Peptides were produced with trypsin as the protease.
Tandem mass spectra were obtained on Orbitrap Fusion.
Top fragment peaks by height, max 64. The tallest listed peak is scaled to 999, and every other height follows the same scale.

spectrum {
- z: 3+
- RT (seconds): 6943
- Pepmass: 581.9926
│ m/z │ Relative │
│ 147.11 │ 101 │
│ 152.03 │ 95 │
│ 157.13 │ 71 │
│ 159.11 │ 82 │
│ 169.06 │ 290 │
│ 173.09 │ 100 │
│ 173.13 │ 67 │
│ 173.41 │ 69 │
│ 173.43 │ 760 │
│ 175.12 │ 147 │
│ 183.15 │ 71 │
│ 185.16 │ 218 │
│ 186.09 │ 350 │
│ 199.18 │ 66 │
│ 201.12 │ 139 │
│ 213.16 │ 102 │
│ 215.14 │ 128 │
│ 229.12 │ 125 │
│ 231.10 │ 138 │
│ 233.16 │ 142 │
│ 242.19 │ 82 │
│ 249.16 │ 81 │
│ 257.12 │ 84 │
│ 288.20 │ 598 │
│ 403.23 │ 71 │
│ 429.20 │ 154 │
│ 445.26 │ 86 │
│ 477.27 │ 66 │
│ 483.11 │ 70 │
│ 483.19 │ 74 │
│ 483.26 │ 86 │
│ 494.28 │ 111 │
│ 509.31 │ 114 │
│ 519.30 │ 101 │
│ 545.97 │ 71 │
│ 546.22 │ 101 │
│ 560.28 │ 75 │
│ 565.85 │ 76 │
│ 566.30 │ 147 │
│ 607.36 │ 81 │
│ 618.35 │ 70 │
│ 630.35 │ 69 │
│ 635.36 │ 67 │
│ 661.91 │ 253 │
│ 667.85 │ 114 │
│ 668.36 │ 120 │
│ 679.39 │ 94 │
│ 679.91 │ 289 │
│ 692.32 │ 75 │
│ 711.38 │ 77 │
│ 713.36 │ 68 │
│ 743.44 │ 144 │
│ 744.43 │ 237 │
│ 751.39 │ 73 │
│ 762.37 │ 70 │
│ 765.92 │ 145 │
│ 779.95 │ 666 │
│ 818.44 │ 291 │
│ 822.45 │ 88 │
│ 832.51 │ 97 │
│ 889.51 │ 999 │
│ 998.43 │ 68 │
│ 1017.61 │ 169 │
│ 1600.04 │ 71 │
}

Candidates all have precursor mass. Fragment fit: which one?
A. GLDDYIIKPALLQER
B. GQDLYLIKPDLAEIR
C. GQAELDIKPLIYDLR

GQAELDIKPLIYDLR (C).

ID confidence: very strong
Fragment annotation: 175.12 [y1] | 288.20 [y2] | 403.23 [y3] | 566.30 [y4] | 679.39 [y5] | 889.51 [y7] | 445.26 [y7(2+)] | 1017.61 [y8] | 509.31 [y8(2+)] | 565.85 [y9(2+)] | 679.91 [y11(2+)] | 744.43 [y12(2+)] | 779.95 [y13(2+)] | 186.09 [b2] | 257.12 [b3] | 169.06 [b2-NH3] | 201.12 [internal-LD-CO] | 229.12 [internal-LD] | 242.19 [internal-IK] | 429.20 [internal-AELD]